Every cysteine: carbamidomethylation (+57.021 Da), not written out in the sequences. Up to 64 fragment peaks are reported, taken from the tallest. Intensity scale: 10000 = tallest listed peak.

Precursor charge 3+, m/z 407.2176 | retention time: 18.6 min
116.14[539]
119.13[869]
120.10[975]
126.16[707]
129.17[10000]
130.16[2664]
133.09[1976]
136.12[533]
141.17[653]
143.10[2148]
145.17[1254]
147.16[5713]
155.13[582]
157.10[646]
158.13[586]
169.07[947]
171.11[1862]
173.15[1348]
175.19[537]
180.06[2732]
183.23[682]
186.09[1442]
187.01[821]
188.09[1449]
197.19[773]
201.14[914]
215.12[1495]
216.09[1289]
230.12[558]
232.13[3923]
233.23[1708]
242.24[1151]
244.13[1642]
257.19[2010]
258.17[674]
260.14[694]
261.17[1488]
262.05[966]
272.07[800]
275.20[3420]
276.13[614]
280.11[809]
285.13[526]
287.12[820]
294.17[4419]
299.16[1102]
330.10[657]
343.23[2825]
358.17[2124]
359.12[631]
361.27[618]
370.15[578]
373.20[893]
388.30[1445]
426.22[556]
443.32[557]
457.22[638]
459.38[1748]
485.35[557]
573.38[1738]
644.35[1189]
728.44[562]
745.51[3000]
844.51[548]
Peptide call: NTCVTANAIKK
Match probability: 99%
Alternative assignments: none
Modified residues: only the fixed ones
Calculated monoisotopic mass: 1218.6391 Da
Bonds covered: 8 of 10
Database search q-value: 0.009
Precursor neutral mass: 1218.631 Da
Marked peaks: 129.17 is y1-H2O, 147.16 is y1, 188.09 is a2, 230.12 is y4²⁺, 257.19 is y2-H2O, 275.20 is y2, 287.12 is y5²⁺, 358.17 is b3-H2O, 373.20 is y7²⁺, 388.30 is y3, 457.22 is b4-H2O, 459.38 is y4, 573.38 is y5, 644.35 is y6, 728.44 is y7-NH3, 745.51 is y7, 844.51 is y8

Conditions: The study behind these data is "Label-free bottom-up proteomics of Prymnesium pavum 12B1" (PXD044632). Sample origin: Prymnesium parvum. Sample details: strain: 12B1; material: lyophilized cell pellet; extract: tryptic peptides (urea/SDS lysate). Digestion of the proteins employed trypsin. The mass spectrometer used was Orbitrap Fusion, with HCD as the fragmentation method. Fragment m/z values are accurate only to about 0.5.